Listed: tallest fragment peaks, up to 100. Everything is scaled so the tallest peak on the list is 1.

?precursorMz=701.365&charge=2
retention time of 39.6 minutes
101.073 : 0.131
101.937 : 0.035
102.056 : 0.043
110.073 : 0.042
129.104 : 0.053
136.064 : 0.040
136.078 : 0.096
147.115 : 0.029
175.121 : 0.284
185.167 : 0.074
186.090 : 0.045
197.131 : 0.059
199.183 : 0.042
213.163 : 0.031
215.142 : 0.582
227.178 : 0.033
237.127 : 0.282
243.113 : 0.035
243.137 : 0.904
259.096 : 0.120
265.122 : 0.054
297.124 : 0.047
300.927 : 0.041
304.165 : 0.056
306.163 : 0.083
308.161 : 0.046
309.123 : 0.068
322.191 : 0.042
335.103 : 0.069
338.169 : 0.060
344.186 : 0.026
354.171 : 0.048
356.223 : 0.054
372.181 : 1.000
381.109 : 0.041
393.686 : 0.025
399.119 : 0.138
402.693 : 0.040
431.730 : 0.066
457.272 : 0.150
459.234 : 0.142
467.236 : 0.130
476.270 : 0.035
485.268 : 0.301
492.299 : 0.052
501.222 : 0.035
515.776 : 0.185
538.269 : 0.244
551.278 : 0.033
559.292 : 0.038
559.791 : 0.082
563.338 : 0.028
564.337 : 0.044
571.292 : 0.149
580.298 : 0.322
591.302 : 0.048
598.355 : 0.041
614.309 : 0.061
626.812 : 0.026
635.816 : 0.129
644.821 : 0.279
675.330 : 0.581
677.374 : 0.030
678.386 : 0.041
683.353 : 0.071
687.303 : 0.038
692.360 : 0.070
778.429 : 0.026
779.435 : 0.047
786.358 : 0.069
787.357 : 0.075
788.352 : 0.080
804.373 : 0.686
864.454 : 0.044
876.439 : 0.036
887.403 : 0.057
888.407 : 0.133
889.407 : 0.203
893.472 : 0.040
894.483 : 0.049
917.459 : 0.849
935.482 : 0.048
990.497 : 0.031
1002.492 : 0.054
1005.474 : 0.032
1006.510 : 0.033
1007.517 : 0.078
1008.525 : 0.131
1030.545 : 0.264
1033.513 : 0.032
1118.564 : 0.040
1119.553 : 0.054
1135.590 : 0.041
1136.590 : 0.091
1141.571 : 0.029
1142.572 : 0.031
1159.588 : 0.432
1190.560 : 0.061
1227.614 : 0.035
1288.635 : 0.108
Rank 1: IEEIIEHAYER
Certainty: 0.99
Other candidates: none
Theoretical neutral mass: 1400.6936 Da
Matched intensity: 71%
Cleavages seen: 10 of 10
Precursor neutral mass: 1400.715 Da
Residues whose order the peaks leave open: none
Matched peaks: 102.06: imm E, 110.07: imm H, 136.08: imm Y, 175.12: y1+, 199.18: int. II-CO, 215.14: a2+, 227.18: int. II, 243.14: b2+, 259.10: int. EE, 304.17: y2+, 338.17: y5++, 344.19: a3+, 354.17: b3-H2O+, 356.22: int. EII, 372.18: b3+, 393.69: y6-H2O++, 402.69: y6++, 457.27: a4+, 459.23: y7++, 467.24: y3+, 485.27: b4+, 515.78: y8++, 538.27: y4+, 571.29: y9-H2O++, 580.30: y9++, 598.36: b5+, 614.31: b10++, 635.82: y10-H2O++, 644.82: y10++, 675.33: y5+, 692.36: p-H2O++, 786.36: y6-H2O+, 804.37: y6+, 864.45: b7+, 917.46: y7+, 1030.55: y8+, 1141.57: y9-H2O+, 1142.57: y9-NH3+, 1159.59: y9+, 1227.61: b10+, 1288.64: y10+

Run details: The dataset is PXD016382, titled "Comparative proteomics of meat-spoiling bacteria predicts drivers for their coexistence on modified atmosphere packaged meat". Conditions of this sample: material: bacterial cells; medium: meat simulation medium; time: exponential growth phase. The protease used was trypsin. MS2 spectra: HCD, acquired on Q Exactive HF-X.